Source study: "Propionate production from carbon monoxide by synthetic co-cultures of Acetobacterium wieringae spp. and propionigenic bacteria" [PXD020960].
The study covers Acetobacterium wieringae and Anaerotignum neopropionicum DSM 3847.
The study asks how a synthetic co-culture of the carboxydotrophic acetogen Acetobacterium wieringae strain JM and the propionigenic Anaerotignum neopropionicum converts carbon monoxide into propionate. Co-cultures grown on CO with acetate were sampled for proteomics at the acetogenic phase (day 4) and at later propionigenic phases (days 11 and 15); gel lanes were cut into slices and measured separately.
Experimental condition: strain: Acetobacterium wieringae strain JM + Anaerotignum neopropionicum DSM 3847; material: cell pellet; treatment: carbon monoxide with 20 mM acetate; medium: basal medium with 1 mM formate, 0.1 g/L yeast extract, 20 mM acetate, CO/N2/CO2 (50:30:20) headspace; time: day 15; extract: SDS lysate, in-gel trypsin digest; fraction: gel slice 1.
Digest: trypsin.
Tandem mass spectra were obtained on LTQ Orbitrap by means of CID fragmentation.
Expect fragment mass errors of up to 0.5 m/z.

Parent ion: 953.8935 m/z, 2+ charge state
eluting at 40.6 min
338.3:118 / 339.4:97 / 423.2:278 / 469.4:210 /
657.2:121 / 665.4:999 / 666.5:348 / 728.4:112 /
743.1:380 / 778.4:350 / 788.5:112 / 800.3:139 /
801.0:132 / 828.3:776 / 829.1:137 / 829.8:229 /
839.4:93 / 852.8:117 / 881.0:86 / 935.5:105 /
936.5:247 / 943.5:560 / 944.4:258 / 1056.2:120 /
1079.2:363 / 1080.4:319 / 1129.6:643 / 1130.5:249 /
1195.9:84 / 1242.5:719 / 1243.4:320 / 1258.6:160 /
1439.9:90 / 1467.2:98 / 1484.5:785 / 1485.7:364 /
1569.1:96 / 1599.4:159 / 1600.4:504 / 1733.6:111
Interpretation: FC(+57.02)DPEEWDYPVMYR, probability 0.99
Modifications: carbamidomethylation on C2 | Formula: C87H115N19O26S2 | Monoisotopic mass: 1905.7702 Da | Precursor error: +1.2 ppm | Matched intensity: 68% | Taxon: Anaerotignum neopropionicum | Residues the ladder does not order: F1-C2, P4-E5, P10-V11, Y13-R14
Fragment annotation: y5 at 665.4, y11 at 1484.5, y6 at 828.3, b9 at 1242.5, y8 at 1129.6, y7 at 943.5, y11++ at 743.1, y11 iso1 at 1485.7, b6 at 778.4, y5 iso1 at 666.5, b9 iso1 at 1243.4, b3 at 423.2, y7 iso1 at 944.4, y8 iso1 at 1130.5, y3 at 469.4, y9 at 1258.6, y12++ at 800.3, y2 at 338.3